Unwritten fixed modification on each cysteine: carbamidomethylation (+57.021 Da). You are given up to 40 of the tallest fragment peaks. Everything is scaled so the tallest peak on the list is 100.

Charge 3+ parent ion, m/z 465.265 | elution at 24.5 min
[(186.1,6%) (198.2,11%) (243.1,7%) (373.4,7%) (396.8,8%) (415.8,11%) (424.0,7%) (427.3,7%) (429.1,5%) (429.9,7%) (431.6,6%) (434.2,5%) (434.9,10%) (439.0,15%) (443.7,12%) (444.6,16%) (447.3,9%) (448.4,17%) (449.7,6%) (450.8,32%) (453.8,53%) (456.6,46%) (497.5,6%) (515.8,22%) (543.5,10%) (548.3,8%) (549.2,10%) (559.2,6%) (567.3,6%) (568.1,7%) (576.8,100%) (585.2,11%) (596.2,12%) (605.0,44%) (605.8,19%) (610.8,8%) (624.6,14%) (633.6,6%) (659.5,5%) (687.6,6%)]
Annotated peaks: none made
Peptide: none found
Measured neutral mass: 1392.773 Da

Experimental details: The sample analysed here came from Mus musculus. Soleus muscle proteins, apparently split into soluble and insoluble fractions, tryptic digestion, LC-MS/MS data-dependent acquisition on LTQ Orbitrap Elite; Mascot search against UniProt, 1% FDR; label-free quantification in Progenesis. The enzyme used for digestion was trypsin. The mass spectrometer was LTQ Orbitrap Elite. Expect fragment mass errors of up to 0.5 m/z.